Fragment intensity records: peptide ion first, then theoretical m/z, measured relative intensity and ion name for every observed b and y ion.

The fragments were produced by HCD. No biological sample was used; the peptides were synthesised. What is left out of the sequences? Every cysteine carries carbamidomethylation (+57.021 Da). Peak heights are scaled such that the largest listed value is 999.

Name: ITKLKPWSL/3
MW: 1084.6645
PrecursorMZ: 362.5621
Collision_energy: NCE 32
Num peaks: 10
132.102 999 y1
215.139 165 b2
219.134 279 y2
343.234 298 b3
405.213 56 y3
436.274 51 y7++
456.318 144 b4
502.266 411 y4
630.361 111 y5
743.445 106 y6

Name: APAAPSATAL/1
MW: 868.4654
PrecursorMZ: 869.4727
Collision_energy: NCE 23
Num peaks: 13
169.097 11 b2
240.134 34 b3
311.171 86 b4
375.224 9 y4
408.224 26 b5
495.256 89 b6
559.309 999 y6
566.293 280 b7
630.346 235 y7
667.341 282 b8
701.383 32 y8
738.378 412 b9
798.436 82 y9

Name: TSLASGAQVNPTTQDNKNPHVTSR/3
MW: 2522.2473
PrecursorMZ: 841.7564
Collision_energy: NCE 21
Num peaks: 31
189.087 79 b2
302.171 223 b3
348.693 12 y6++
363.199 18 y3
373.208 316 b4
460.240 122 b5
462.267 14 y4
517.262 48 b6
526.783 51 y9++
584.297 17 y10++
588.299 84 b7
648.326 18 y11++
696.379 59 y6
698.850 10 y12++
716.357 91 b8
797.900 241 y14++
810.422 28 y7
815.426 131 b9
854.922 559 y15++
904.456 418 y16++
914.445 27 b18++
929.469 47 b10
968.485 388 y17++
1004.004 249 y18++
1032.515 776 y19++
1052.560 12 y9
1076.031 999 y20++
1081.035 20 b21++
1111.549 456 y21++
1168.091 71 y22++
1471.702 10 b15

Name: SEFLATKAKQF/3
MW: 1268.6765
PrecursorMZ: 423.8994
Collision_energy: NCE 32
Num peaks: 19
166.086 370 y1
217.082 928 b2
294.145 239 y2
311.190 55 y5++
361.713 176 y6++
364.150 141 b3
397.232 522 y7++
422.240 342 y3
453.774 501 y8++
477.234 21 b4
493.277 359 y4
527.308 315 y9++
548.271 9 b5
591.830 26 y10++
621.372 342 y5
722.420 447 y6
793.457 999 y7
848.451 8 b8
906.541 187 y8

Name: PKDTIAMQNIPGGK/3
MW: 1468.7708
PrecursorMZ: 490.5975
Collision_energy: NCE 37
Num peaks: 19
147.113 70 y1
179.608 10 y4++
204.134 105 y2
226.155 77 b2
261.156 198 y3
341.182 42 b3
357.201 6 y7++
358.208 999 y4
379.199 9 b7++
442.230 32 b4
471.293 68 y5
555.314 26 b5
585.336 78 y6
626.351 112 b6
713.394 44 y7
757.391 34 b7
844.435 12 y8
885.450 26 b8
999.493 29 b9

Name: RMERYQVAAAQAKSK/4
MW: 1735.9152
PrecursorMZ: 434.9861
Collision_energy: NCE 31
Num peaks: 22
147.113 117 y1
217.142 36 y4++
234.145 185 y2
281.171 23 y5++
288.810 26 b6+++
316.690 31 y6++
321.832 17 b7+++
345.512 26 b8+++
362.240 102 y3
432.711 465 b6++
433.277 364 y4
482.245 383 b7++
517.764 609 b8++
530.944 29 b14+++
553.282 999 b9++
561.336 117 y5
588.801 600 b10++
632.373 71 y6
652.830 144 b11++
688.349 80 b12++
703.410 42 y7
774.447 17 y8